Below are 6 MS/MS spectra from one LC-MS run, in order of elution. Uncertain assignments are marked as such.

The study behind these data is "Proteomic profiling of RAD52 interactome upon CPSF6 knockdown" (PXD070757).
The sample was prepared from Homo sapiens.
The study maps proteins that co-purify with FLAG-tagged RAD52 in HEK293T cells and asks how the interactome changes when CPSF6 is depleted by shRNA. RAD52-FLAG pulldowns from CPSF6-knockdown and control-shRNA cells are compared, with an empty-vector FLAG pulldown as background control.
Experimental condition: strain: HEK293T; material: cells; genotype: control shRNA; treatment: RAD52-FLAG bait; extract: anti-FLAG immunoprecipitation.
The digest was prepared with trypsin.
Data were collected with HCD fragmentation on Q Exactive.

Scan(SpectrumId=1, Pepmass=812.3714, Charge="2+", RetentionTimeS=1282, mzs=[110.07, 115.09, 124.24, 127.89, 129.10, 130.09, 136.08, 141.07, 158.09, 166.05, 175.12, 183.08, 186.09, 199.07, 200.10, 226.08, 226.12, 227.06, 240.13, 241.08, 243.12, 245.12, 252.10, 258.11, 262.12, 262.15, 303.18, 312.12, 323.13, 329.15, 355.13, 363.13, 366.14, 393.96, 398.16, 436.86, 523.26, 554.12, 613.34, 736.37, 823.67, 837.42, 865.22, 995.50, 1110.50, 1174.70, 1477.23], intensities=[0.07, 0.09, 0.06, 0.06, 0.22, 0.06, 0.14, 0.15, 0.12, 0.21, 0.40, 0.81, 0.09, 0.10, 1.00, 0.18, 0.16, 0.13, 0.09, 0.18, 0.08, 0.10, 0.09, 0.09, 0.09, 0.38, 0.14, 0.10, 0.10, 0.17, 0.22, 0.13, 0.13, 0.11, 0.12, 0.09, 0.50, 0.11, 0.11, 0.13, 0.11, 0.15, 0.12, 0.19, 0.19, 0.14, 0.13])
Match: AQENADASTNVNFSR
Match confidence: 99%
Close rivals: n/a
Peaks accounted for: y1-NH3 at 158.09, y1 at 175.12, b2-NH3 at 183.08, int. NA at 186.09, b2 at 200.10, y2-NH3 at 245.12, int. QE at 258.11, y2 at 262.15, b3-NH3 at 312.12, b3 at 329.15, y4 at 523.26, y6 at 736.37, y7 at 837.42, y9 at 995.50, y10 at 1110.50

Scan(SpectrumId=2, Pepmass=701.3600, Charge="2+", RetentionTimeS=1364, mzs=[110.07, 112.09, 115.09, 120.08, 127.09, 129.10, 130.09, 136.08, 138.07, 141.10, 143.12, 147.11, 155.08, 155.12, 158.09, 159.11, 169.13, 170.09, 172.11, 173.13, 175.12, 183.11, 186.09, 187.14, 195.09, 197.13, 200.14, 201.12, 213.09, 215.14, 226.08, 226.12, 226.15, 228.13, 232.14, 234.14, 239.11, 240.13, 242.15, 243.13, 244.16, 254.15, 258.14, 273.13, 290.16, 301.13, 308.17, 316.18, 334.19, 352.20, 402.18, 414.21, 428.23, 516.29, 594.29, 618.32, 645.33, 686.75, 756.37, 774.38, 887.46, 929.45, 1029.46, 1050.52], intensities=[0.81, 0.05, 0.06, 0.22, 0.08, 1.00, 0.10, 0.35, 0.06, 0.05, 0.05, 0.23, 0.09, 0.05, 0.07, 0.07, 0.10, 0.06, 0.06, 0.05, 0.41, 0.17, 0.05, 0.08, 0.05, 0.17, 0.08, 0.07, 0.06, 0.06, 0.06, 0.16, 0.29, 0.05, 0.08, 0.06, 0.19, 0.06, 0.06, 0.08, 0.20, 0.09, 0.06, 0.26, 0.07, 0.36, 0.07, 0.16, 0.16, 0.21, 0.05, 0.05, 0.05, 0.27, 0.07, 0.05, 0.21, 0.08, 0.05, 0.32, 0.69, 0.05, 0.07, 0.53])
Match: LTHYIEEANVGR
Match confidence: 99%
Close rivals: n/a
Peaks accounted for: imm H at 110.07, imm R-NH3 at 112.09, imm Y at 136.08, y1-NH3 at 158.09, y1 at 175.12, int. AN at 186.09, a2 at 187.14, b2-H2O at 197.13, b2 at 215.14, y2 at 232.14, int. TH at 239.11, int. IE at 243.13, int. HY-CO at 273.13, int. HY at 301.13, b3-H2O at 334.19, b3 at 352.20, int. THY at 402.18, int. HYI at 414.21, y4-NH3 at 428.23, y5 at 516.29, y10^2+ at 594.29, y6 at 645.33, y7-H2O at 756.37, y7 at 774.38, y8 at 887.46, y9 at 1050.52

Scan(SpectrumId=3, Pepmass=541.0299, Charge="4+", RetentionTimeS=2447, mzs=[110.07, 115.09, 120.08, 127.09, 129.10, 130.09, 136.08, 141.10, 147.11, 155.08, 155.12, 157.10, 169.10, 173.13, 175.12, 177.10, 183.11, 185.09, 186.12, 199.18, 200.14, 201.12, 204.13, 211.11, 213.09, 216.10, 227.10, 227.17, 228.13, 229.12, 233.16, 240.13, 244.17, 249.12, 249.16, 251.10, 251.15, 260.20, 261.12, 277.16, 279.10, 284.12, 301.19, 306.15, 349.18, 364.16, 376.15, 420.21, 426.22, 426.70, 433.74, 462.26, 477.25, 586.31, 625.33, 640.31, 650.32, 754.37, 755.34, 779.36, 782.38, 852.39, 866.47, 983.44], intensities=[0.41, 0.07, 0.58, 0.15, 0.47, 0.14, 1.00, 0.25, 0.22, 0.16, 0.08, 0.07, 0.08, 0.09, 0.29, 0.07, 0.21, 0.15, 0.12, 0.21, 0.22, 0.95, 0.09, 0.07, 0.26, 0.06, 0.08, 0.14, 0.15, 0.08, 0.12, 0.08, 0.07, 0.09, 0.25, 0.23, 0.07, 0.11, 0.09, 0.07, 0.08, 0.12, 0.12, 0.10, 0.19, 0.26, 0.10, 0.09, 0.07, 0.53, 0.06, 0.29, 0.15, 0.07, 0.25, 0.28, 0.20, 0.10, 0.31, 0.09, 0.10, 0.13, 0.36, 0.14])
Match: AAYLNLSQEPAHPAMALHAR
Match confidence: 60%
Close rivals: n/a
Peaks accounted for: imm H at 110.07, a2 at 115.09, imm Y at 136.08, y1 at 175.12, b3 at 306.15, y8^2+ at 433.74, y11^2+ at 586.31, y8 at 866.47

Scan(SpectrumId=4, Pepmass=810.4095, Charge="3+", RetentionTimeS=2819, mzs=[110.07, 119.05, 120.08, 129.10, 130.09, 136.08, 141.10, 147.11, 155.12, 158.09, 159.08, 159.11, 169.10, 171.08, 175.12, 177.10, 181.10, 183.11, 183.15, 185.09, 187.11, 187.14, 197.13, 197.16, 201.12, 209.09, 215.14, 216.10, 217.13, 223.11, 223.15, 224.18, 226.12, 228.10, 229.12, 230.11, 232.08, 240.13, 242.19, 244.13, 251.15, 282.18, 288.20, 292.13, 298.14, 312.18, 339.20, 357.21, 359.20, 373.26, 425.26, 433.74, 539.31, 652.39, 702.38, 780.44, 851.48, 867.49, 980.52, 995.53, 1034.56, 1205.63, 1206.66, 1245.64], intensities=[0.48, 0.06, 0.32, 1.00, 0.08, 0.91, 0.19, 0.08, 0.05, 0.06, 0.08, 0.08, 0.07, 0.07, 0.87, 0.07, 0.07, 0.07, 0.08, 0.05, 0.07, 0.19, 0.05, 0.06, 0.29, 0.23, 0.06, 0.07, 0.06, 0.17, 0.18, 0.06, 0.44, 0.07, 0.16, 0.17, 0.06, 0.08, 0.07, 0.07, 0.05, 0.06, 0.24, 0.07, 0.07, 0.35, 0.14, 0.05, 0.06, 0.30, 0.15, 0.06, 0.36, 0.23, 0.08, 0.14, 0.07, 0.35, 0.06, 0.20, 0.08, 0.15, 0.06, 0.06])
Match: KLSVAC(cam)FYGGTSYQSQINHIR
Match confidence: 99%
Close rivals: n/a
Peaks accounted for: imm H at 110.07, imm F at 120.08, imm Y at 136.08, y1-NH3 at 158.09, int. GT at 159.08, int. SV-CO at 159.11, int. SV-H2O at 169.10, y1 at 175.12, int. LS-H2O at 183.11, int. SV at 187.11, int. LS at 201.12, int. QS at 216.10, int. HI-CO at 223.15, b2-H2O at 224.18, int. AC(cam) at 232.08, b2 at 242.19, int. HI at 251.15, y2 at 288.20, int. YQ at 292.13, y3 at 425.26, y4 at 539.31, y5 at 652.39, y6 at 780.44, y7 at 867.49, y8 at 995.53, y10 at 1245.64

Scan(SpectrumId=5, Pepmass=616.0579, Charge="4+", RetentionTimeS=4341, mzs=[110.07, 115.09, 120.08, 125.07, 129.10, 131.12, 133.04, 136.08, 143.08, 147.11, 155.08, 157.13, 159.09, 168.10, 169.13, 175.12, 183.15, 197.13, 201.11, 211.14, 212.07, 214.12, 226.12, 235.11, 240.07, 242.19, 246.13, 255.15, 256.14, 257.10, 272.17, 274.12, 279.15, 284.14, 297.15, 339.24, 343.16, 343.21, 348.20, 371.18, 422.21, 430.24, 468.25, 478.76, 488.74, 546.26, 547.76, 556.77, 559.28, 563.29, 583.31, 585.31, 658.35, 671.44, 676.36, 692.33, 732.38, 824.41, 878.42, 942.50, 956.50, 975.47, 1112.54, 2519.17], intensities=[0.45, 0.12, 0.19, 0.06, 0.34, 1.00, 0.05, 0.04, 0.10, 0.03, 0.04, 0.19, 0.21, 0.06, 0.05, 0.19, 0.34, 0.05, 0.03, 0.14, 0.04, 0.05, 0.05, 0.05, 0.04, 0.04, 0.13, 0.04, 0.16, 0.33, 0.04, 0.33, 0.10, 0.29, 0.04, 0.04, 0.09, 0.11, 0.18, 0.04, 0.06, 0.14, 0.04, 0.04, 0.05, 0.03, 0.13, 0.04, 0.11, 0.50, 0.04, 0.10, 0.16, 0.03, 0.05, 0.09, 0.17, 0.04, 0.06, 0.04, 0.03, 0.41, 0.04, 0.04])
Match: LC(cam)PLKDEPWPIHPWEPGSFR
Match confidence: 90%
Close rivals: n/a
Peaks accounted for: imm H at 110.07, imm F at 120.08, imm C(cam) at 133.04, imm W at 159.09, y1 at 175.12, a2 at 246.13, b2 at 274.12, int. PLK at 339.24, int. PIH at 348.20, b3 at 371.18, y5-NH3 at 546.26, y9-H2O^2+ at 547.76, y9^2+ at 556.77, y5 at 563.29, int. PLKDE at 583.31, y6 at 692.33, y7 at 878.42, y8 at 975.47, y9 at 1112.54

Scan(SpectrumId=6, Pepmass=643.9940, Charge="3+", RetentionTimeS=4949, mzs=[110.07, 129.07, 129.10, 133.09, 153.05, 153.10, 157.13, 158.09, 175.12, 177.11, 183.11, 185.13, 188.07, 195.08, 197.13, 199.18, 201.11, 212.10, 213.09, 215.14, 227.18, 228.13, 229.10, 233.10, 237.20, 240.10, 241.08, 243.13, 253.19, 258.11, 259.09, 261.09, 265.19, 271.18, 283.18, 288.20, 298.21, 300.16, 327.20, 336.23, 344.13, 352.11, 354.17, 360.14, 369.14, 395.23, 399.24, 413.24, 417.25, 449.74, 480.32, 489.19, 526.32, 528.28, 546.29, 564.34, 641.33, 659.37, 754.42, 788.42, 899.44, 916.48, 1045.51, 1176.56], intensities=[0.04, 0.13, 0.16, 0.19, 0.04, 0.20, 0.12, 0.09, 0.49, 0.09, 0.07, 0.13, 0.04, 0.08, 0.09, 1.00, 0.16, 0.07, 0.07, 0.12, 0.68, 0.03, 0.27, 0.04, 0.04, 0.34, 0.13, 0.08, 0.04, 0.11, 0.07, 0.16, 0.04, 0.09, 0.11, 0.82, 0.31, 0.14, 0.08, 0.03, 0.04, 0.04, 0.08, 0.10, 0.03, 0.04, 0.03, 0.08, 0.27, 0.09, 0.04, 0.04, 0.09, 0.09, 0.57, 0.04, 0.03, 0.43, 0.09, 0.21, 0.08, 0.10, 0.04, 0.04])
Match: LLALDPMMEQEIEEIR
Match confidence: 98%
Close rivals: n/a
Peaks accounted for: int. LA-CO at 157.13, y1-NH3 at 158.09, y1 at 175.12, int. LA at 185.13, a2 at 199.18, int. PM-CO at 201.11, int. DP at 213.09, int. EI-CO at 215.14, b2 at 227.18, int. PM at 229.10, int. ME-CO at 233.10, int. EQ-H2O at 240.10, int. EE-H2O at 241.08, int. EI at 243.13, int. EQ at 258.11, int. EE at 259.09, int. ME at 261.09, y2-NH3 at 271.18, y2 at 288.20, b3 at 298.21, int. ALD at 300.16, int. DPM at 344.13, int. PMM at 360.14, y3-H2O at 399.24, int. LALD at 413.24, y3 at 417.25, y7-H2O^2+ at 449.74, int. PMME at 489.19, b5 at 526.32, y4-H2O at 528.28, y4 at 546.29, y5 at 659.37, b7 at 754.42, y6 at 788.42, y7-NH3 at 899.44, y7 at 916.48, y8 at 1045.51, y9 at 1176.56